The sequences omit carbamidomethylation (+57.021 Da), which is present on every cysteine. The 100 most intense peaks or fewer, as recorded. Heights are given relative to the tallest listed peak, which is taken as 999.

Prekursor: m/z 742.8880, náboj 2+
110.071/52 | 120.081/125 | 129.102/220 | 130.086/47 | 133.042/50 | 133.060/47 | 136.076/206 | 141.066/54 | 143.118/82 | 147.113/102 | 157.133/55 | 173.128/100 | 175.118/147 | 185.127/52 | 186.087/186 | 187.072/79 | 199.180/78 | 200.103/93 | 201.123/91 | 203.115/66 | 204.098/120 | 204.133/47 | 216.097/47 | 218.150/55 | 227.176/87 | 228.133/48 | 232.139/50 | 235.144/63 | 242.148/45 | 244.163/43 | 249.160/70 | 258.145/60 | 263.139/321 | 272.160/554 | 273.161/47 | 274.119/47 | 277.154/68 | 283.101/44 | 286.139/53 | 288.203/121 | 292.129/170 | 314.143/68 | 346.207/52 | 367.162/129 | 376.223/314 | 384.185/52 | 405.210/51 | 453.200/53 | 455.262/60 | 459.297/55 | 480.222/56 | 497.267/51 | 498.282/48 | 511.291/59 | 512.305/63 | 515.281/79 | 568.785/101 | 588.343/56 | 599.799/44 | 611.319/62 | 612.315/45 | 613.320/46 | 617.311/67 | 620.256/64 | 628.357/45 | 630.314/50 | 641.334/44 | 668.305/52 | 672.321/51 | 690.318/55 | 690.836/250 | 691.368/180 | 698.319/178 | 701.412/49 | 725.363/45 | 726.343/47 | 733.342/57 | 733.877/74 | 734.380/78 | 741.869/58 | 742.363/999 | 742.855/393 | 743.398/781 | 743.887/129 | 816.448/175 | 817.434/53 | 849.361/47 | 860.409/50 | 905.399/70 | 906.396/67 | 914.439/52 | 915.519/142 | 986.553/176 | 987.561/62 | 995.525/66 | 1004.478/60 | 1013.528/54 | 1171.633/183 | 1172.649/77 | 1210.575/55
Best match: GGAQGQAVDIEIQAK [0.99]
PTMs: none | Molecular formula: C62H105N19O23 | Precursor error: -1.1 ppm | Cleavage: one end was not made by the enzyme | Residues the ladder does not order: G1-A3, G5-Q6
Interpreted peaks: 147.113 -> y1, 218.150 -> y2, 346.207 -> y3, 459.297 -> y4, 588.343 -> y5, 701.412 -> y6, 816.448 -> y7, 915.519 -> y8, 986.553 -> y9, 1171.633 -> y11, 186.087 -> b3, 314.143 -> b4, 129.102 -> y1-H2O, 130.086 -> y1-NH3, 201.123 -> y2-NH3, 641.334 -> y12-H2O 2+, 733.877 -> p-H2O 2+, 734.380 -> p-NH3 2+, 286.139 -> int AVD, 987.561 -> y9 isotope

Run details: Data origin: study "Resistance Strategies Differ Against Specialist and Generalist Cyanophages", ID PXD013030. Cleaved with trypsin. MS2 spectra: HCD, acquired on Q Exactive.